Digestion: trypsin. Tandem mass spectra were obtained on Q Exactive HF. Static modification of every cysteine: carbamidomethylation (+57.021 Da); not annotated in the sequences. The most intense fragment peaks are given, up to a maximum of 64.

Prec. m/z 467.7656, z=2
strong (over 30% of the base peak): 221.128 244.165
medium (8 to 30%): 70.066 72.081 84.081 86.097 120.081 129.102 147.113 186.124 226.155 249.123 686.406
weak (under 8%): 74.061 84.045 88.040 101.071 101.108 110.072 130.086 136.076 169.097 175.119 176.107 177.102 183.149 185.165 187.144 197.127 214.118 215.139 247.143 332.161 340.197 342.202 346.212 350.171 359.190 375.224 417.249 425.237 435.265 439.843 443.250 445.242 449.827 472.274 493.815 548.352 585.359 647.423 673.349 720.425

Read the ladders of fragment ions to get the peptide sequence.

Precursor m/z = 467.7656, charge = 2+, neutral mass = 933.517 Da.

y ions read from the C-terminal end; the starting point is water plus a proton (19.018):
y1 147.113: +128.095 = K
y2 244.165: +97.052 = P
y3 359.190: +115.025 = D
y4 472.274: +113.084 = L/I
y5 585.359: +113.085 = L/I
y6 686.406: +101.047 = T
From the last y ion up to MH+: 248.12 = perhaps F + T (order unknown)

Beginning at a proton (1.007), read the b ions from the N-terminus:
b2 249.123: +248.116 = perhaps F + T (order unknown)
b3 350.171: +101.048 = T

What the steps support is [248.116 Da]TLLDPK; they leave the rest open. I and L are not distinguished.

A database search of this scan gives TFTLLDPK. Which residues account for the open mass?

- TF: calculated 248.116, observed 248.116
The whole peptide comes to 933.517 Da, against 933.517 measured.

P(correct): 0.99
Marked peaks: 147.113 is y1; 244.165 is y2; 359.190 is y3; 472.274 is y4; 585.359 is y5; 686.406 is y6; 249.123 is b2; 350.171 is b3; 129.102 is y1-H2O; 130.086 is y1-NH3; 226.155 is y2-H2O; 332.161 is b3-H2O; 445.242 is b4-H2O; 673.349 is b6-H2O; 74.061 is a1; 221.128 is a2; 187.144 is internal TL-CO; 197.127 is internal TL-H2O; 215.139 is internal TL; 342.202 is internal LLD; 443.250 is internal TLLD; 70.066 is P immonium; 84.081 is K-NH3 immonium; 86.097 is L/I immonium; 88.040 is D immonium; 101.108 is K immonium; 120.081 is F immonium